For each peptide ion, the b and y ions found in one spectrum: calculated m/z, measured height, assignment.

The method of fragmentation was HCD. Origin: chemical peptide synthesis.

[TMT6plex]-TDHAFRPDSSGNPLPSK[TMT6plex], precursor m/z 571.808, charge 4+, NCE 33
<peaks>
757.863 <100> (b12^2+)
560.361 <81> (y3)
700.841 <24> (b11^2+)
376.276 <18> (y1)
446.245 <14> (b2)
463.308 <12> (y2)
585.299 <12> (b8^2+)
280.684 <7> (y3^2+)
505.578 <7> (b12^3+)
292.156 <4> (b3^2+)
479.259 <4> (b6^2+)
806.389 <3> (b13^2+)
467.563 <2> (b11^3+)
537.929 <2> (b13^3+)
583.304 <2> (b3)
628.815 <2> (b9^2+)
654.341 <2> (b4)
672.331 <2> (b10^2+)
801.409 <2> (b5)
331.218 <1> (b1)
544.297 <1> (y13^3+)
558.317 <1> (y9^2+)
862.931 <1> (b14^2+)
</peaks>

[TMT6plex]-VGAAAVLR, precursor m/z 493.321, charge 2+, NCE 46
<peaks>
528.334 <100> (b4)
175.119 <97> (y1)
599.371 <81> (b5)
457.297 <46> (b3)
529.346 <28> (y5)
600.383 <25> (y6)
329.239 <17> (b1)
386.260 <17> (b2)
657.404 <16> (y7)
288.203 <14> (y2)
458.309 <11> (y4)
698.440 <10> (b6)
387.271 <5> (y3)
</peaks>

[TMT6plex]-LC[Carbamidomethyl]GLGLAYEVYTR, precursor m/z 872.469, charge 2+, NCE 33
<peaks>
343.254 <100> (b1)
914.533 <74> (b7)
175.119 <71> (y1)
538.298 <70> (y4)
1401.683 <61> (y12)
1206.639 <57> (b9)
843.496 <51> (b6)
503.285 <48> (b2)
673.390 <45> (b4)
730.412 <45> (b5)
1071.547 <44> (y9)
560.306 <30> (b3)
1241.652 <30> (y11)
901.441 <29> (y7)
1305.707 <25> (b10)
1077.596 <21> (b8)
439.230 <19> (y3)
830.404 <14> (y6)
276.167 <12> (y2)
1014.525 <11> (y8)
1184.631 <10> (y10)
667.341 <9> (y5)
1468.771 <8> (b11)
1569.818 <8> (b12)
</peaks>

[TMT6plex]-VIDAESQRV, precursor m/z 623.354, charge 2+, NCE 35
<peaks>
557.350 <100> (b3)
689.358 <86> (y6)
329.239 <60> (b1)
757.429 <57> (b5)
489.278 <37> (y4)
917.469 <35> (y8)
628.387 <30> (b4)
564.814 <27> (b8^2+)
442.323 <21> (b2)
804.385 <16> (y7)
844.461 <14> (b6)
972.520 <8> (b7)
274.187 <6> (y2)
402.246 <4> (y3)
618.321 <4> (y5)
118.086 <2> (y1)
</peaks>

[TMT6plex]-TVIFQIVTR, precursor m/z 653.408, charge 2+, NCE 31
<peaks>
818.497 <100> (b5)
975.599 <74> (y8)
931.581 <68> (b6)
175.119 <64> (y1)
876.530 <62> (y7)
543.370 <55> (b3)
763.446 <45> (y6)
1030.650 <42> (b7)
331.218 <38> (b1)
430.286 <35> (b2)
690.439 <34> (b4)
1131.698 <27> (b8)
616.378 <11> (y5)
375.235 <8> (y3)
488.319 <6> (y4)
276.167 <5> (y2)
</peaks>

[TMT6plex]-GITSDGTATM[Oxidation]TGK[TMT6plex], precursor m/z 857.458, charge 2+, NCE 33
<peaks>
703.382 <100> (b5)
400.276 <45> (b2)
433.297 <41> (y2)
501.323 <27> (b3)
287.192 <26> (b1)
534.345 <24> (y3)
1011.534 <22> (y8)
376.276 <18> (y1)
861.452 <14> (b7)
932.489 <12> (b8)
588.355 <10> (b4)
1033.536 <9> (b9)
760.404 <8> (b6)
782.428 <7> (y5)
853.465 <6> (y6)
681.380 <4> (y4)
1314.641 <4> (y11)
1126.561 <3> (y9)
1213.593 <3> (y10)
954.513 <2> (y7)
1180.572 <2> (b10)
1281.619 <2> (b11)
</peaks>

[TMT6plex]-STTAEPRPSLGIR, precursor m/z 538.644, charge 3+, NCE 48
<peaks>
175.119 <100> (y1)
519.298 <87> (b3)
418.250 <60> (b2)
642.393 <60> (y6)
317.202 <51> (b1)
590.335 <33> (b4)
719.377 <24> (b5)
545.341 <20> (y5)
345.224 <12> (y3)
448.277 <12> (y8^2+)
458.309 <12> (y4)
288.203 <8> (y2)
</peaks>

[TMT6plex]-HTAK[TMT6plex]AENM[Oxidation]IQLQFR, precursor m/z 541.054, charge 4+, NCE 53
<peaks>
367.229 <100> (b1)
175.119 <89> (y1)
448.790 <67> (b4^2+)
548.829 <48> (b6^2+)
605.851 <47> (b7^2+)
299.529 <45> (b4^3+)
563.330 <42> (y4)
234.642 <33> (b2^2+)
691.389 <31> (y5)
484.308 <30> (b5^2+)
322.187 <29> (y2)
468.277 <29> (b2)
450.246 <28> (y3)
184.118 <27> (b1^2+)
539.314 <15> (b3)
270.161 <12> (b3^2+)
366.222 <12> (b6^3+)
323.208 <11> (b5^3+)
804.473 <7> (y6)
404.236 <3> (b7^3+)
</peaks>